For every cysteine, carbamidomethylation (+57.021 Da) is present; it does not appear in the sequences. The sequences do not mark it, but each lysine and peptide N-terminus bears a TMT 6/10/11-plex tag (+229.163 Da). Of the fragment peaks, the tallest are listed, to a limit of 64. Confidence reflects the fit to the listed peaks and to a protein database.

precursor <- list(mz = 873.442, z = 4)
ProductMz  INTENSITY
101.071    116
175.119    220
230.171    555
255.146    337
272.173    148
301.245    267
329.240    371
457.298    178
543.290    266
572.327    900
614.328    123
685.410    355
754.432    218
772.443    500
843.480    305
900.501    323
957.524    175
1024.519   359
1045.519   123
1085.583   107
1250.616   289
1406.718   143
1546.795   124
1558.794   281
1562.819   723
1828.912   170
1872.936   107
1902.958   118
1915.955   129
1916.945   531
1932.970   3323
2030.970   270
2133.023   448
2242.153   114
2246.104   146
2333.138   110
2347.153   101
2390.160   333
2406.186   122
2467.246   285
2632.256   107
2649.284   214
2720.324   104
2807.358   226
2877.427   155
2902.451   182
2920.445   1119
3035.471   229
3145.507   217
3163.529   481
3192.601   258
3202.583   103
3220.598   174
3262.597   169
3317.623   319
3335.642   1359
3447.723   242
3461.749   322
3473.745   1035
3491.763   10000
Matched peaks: Q immonium at 101.071; y1 at 175.119; cleaved tag at 230.171; y2-17 at 255.146; y2 at 272.173; a1 at 301.245; b1 at 329.240; b2 at 457.298; y5 at 543.290; b3 at 572.327; y6 at 614.328; b4 at 685.410; b5-18 at 754.432; b5 at 772.443; b6 at 843.480; b7 at 900.501; b8 at 957.524; y11 at 1024.519; b9 at 1085.583; y13 at 1250.616; y14 at 1406.718; b14 at 1558.794; y15 at 1562.819; y18-17 at 1828.912; y19-17 at 1915.955; y19 at 1932.970; y20-17 at 2030.970; y24 at 2406.186; b22 at 2467.246; b27 at 2877.427; y32-17 at 3145.507; b31-17 at 3202.583
Proposed peptides: {"VQDLSAGGQGSLTDSGPERRPEGPGAQAPSSPR": "99%"}
Modifications: only the fixed ones | Theoretical neutral mass: 3489.7399 Da | Backbone bonds with an ion: 18 of 32 | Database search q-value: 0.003 | Residues the ladder does not order: G10-D14, S15-E18, P21-E22, G23-Q27, P29-S31

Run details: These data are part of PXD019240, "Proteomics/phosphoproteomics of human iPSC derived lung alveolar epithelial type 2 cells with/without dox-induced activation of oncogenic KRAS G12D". Origin (species): Homo sapiens. Conditions of this sample: strain: iPSC line with NKX2-1 GFP and SFTPC tdTomato reporters; material: iPSC-derived alveolar epithelial type 2 cells; genotype: doxycycline-inducible KRAS G12D in AAVS1; extract: whole proteome; tmt mix: doxycycline vs vehicle. Digest: trypsin. What were the spectra measured on? Q Exactive HF-X. These are deconvoluted peaks, so an ion of higher charge, the precursor included, can appear at its 1+ m/z.